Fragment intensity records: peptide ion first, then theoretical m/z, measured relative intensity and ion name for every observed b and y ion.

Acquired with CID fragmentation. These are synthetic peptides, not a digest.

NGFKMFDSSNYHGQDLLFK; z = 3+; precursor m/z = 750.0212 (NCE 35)
mz 260.678 intens 1.0 y4^2; mz 294.181 intens 15.0 y2; mz 319.140 intens 13.0 b3; mz 407.265 intens 6.0 y3; mz 447.235 intens 2.0 b4; mz 464.205 intens 2.0 b8^2
mz 479.261 intens 21.0 y8^2; mz 520.349 intens 30.0 y4; mz 560.793 intens 7.0 y9^2; mz 564.743 intens 3.0 b10^2; mz 578.276 intens 7.0 b5; mz 617.814 intens 5.0 y10^2
mz 635.376 intens 5.0 y5; mz 646.274 intens 7.0 b11^2; mz 661.330 intens 6.0 y11^2; mz 704.846 intens 100.0 y12^2; mz 714.804 intens 15.0 b12^2; mz 725.344 intens 7.0 b6
mz 743.314 intens 1.0 b13^2; mz 762.360 intens 9.0 y13^2; mz 763.435 intens 5.0 y6; mz 807.344 intens 4.0 b14^2; mz 820.456 intens 50.0 y7; mz 835.894 intens 37.0 y14^2
mz 840.371 intens 32.0 b7; mz 864.857 intens 43.0 b15^2; mz 901.414 intens 74.0 y15^2; mz 921.399 intens 20.0 b16^2; mz 927.403 intens 3.0 b8; mz 957.515 intens 33.0 y8
mz 965.462 intens 53.0 y16^2; mz 977.941 intens 36.0 b17^2; mz 1014.435 intens 3.0 b9; mz 1038.996 intens 5.0 y17^2; mz 1051.475 intens 24.0 b18^2; mz 1067.507 intens 2.0 y18^2
mz 1120.579 intens 4.0 y9; mz 1128.478 intens 7.0 b10; mz 1234.621 intens 2.0 y10; mz 1291.541 intens 8.0 b11; mz 1408.686 intens 2.0 y12

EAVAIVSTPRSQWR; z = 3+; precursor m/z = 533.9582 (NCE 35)
mz 201.087 intens 2.0 b2; mz 288.648 intens 4.0 y4^2; mz 300.155 intens 2.0 b3; mz 371.193 intens 1.0 b4; mz 415.225 intens 6.0 y6^2; mz 465.749 intens 7.0 y7^2
mz 484.277 intens 3.0 b5; mz 509.265 intens 26.0 y8^2; mz 512.793 intens 3.0 b10^2; mz 558.799 intens 100.0 y9^2; mz 615.341 intens 30.0 y10^2; mz 650.860 intens 26.0 y11^2
mz 670.377 intens 4.0 b7; mz 700.394 intens 9.0 y12^2; mz 735.912 intens 2.0 y13^2

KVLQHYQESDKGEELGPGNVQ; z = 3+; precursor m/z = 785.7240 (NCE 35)
mz 246.145 intens 1.3 y2; mz 514.262 intens 12.7 y5; mz 557.288 intens 2.5 b9^2; mz 571.283 intens 20.3 y6; mz 606.372 intens 2.5 b5; mz 614.801 intens 6.3 b10^2
mz 678.849 intens 8.9 b11^2; mz 684.367 intens 7.6 y7; mz 707.360 intens 2.5 b12^2; mz 769.436 intens 3.8 b6; mz 771.881 intens 13.9 b13^2; mz 813.410 intens 3.8 y8
mz 836.402 intens 20.3 b14^2; mz 875.400 intens 1.3 y16^2; mz 892.944 intens 67.1 b15^2; mz 897.494 intens 1.3 b7; mz 921.455 intens 40.5 b16^2; mz 969.981 intens 1.3 b17^2
mz 998.492 intens 7.6 b18^2; mz 999.474 intens 5.1 y10; mz 1026.537 intens 1.3 b8; mz 1055.514 intens 40.5 b19^2; mz 1105.048 intens 100.0 b20^2; mz 1114.035 intens 3.8 y20^2
mz 1228.596 intens 2.5 b10

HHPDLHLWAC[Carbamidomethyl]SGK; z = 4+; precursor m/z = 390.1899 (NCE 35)
mz 147.113 intens 2.0 y1; mz 204.134 intens 1.0 y2; mz 244.106 intens 2.0 b4^2; mz 261.621 intens 2.0 y5^2; mz 275.125 intens 24.0 b2; mz 284.149 intens 1.0 b7^3
mz 291.166 intens 6.0 y3; mz 300.648 intens 3.0 b5^2; mz 346.175 intens 36.0 b8^3; mz 354.660 intens 4.0 y6^2; mz 357.852 intens 2.0 y9^3; mz 369.178 intens 23.0 b6^2
mz 369.854 intens 22.0 b9^3; mz 372.178 intens 3.0 b3; mz 411.202 intens 12.0 y7^2; mz 423.198 intens 2.0 b10^3; mz 425.720 intens 9.0 b7^2; mz 428.545 intens 100.0 y11^3
mz 451.197 intens 8.0 y4; mz 452.208 intens 3.0 b11^3; mz 471.216 intens 6.0 b12^3; mz 479.732 intens 2.0 y8^2; mz 487.205 intens 3.0 b4; mz 518.759 intens 5.0 b8^2
mz 522.234 intens 25.0 y5; mz 536.274 intens 4.0 y9^2; mz 554.278 intens 10.0 b9^2; mz 593.787 intens 1.0 y10^2; mz 600.289 intens 5.0 b5; mz 634.293 intens 2.0 b10^2
mz 642.314 intens 2.0 y11^2; mz 708.313 intens 6.0 y6

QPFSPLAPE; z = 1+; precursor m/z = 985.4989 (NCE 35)
mz 460.219 intens 2.7 b4; mz 526.287 intens 17.3 y5; mz 613.319 intens 9.3 y6; mz 670.356 intens 8.0 b6; mz 741.393 intens 100.0 b7; mz 760.388 intens 2.7 y7
mz 838.446 intens 1.3 b8